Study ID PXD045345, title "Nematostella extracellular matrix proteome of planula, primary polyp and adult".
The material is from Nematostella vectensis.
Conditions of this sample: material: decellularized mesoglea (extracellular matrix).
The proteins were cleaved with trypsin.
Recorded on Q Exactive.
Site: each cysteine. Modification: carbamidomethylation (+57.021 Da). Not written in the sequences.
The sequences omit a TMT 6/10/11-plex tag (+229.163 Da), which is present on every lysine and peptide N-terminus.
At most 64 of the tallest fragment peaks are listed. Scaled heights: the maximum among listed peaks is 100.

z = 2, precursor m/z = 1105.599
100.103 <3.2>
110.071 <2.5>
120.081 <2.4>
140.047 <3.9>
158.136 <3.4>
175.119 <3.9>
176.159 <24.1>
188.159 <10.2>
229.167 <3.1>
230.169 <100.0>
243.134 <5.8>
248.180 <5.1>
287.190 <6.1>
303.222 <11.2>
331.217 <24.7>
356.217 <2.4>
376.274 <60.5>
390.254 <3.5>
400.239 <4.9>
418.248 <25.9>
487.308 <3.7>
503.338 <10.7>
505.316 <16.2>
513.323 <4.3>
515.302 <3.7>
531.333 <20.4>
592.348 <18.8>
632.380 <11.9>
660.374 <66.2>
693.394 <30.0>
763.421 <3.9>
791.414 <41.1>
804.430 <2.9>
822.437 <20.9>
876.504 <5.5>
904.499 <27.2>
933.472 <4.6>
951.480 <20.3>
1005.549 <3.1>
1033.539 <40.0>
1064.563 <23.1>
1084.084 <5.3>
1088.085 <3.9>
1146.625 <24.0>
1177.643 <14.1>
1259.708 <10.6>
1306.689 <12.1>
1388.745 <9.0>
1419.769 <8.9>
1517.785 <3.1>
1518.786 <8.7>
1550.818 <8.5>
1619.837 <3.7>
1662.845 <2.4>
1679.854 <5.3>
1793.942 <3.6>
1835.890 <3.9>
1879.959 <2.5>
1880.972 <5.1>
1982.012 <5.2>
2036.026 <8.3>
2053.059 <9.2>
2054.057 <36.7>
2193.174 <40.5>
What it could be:
1) TSLEMLELLEETSEK | 99%
PTMs: only the fixed ones | Calculated monoisotopic mass: 2209.1805 Da | Intensity explained: 78% | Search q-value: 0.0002 | Protein match: Uncharacterized protein (NEMVEDRAFT_v1g100451, A7S119) | Order taken from the database: none
Labelled peaks:
230.169	whole tag
243.134	int LE
303.222	a1
331.217	b1
356.217	int LEL
376.274	y1
390.254	a2
400.239	b2-18
418.248	b2
487.308	y2-18
503.338	a3
505.316	y2
513.323	b3-18
531.333	b3
592.348	y3
632.380	a4
660.374	b4
693.394	y4
763.421	a5
791.414	b5
804.430	y5-18
822.437	y5
876.504	a6
904.499	b6
933.472	y6-18
951.480	y6
1005.549	a7
1033.539	b7
1064.563	y7
1146.625	b8
1177.643	y8
1259.708	b9
1306.689	y9
1388.745	b10
1419.769	y10
1517.785	b11
1550.818	y11
1679.854	y12
1879.959	y14
1880.972	y14 M+1